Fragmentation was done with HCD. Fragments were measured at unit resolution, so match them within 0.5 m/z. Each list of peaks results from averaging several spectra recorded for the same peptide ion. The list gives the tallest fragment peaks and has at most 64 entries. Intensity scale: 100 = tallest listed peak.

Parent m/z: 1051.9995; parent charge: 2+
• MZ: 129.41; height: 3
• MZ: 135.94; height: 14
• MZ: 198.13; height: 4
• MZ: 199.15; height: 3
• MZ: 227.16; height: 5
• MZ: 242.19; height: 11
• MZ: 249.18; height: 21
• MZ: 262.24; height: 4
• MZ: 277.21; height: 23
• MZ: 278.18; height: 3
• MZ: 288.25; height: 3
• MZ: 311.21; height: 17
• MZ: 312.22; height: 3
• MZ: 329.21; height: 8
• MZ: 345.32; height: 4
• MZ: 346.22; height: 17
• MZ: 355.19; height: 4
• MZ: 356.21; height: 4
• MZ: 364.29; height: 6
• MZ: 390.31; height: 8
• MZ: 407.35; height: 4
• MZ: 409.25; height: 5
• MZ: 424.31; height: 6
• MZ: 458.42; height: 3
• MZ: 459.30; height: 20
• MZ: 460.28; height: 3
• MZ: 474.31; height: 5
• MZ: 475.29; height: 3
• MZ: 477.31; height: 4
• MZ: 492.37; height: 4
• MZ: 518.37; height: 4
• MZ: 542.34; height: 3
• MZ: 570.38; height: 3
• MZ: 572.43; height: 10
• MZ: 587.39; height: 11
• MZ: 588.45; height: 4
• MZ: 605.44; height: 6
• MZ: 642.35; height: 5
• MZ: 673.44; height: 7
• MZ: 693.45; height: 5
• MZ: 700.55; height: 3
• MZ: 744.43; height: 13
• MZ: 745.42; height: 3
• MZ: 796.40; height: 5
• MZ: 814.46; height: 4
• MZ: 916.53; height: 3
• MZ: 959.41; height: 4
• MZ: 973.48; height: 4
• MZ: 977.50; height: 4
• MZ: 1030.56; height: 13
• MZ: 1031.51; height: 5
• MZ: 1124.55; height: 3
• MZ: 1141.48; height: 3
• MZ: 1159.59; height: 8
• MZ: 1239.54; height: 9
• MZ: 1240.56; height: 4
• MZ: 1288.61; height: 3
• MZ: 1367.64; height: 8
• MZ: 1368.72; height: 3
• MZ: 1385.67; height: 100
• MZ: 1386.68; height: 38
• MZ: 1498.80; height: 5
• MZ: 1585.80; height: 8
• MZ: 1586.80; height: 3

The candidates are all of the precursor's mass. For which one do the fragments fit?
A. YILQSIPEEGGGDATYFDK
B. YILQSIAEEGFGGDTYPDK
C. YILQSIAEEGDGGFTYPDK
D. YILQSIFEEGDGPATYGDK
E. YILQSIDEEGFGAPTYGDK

YILQSIPEEGGGDATYFDK, choice A. Matching the b and y ions to the spectrum gives 18 for A, 9 for B, 9 for C, 9 for D and 10 for E.

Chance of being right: 0.99
Fragment assignments: 1385.67 -> y13, 1386.68 -> y13 isotope, 277.21 -> b2, 249.18 -> a2, 744.43 -> y6, 1030.56 -> y10, 587.39 -> b5-H2O, 572.43 -> y4, 390.31 -> b3, 1367.64 -> y13-H2O, 1159.59 -> y11, 1585.80 -> y15, 673.44 -> y5, 605.44 -> b5, 409.25 -> y3, 693.45 -> y13 2+, 1498.80 -> y14, 1031.51 -> y10 isotope, 518.37 -> b4, 973.48 -> y9, 262.24 -> y2, 916.53 -> y8, 745.42 -> y6 isotope, 1288.61 -> y12, 1586.80 -> y15 isotope, 700.55 -> b6-H2O, 1141.48 -> y11-H2O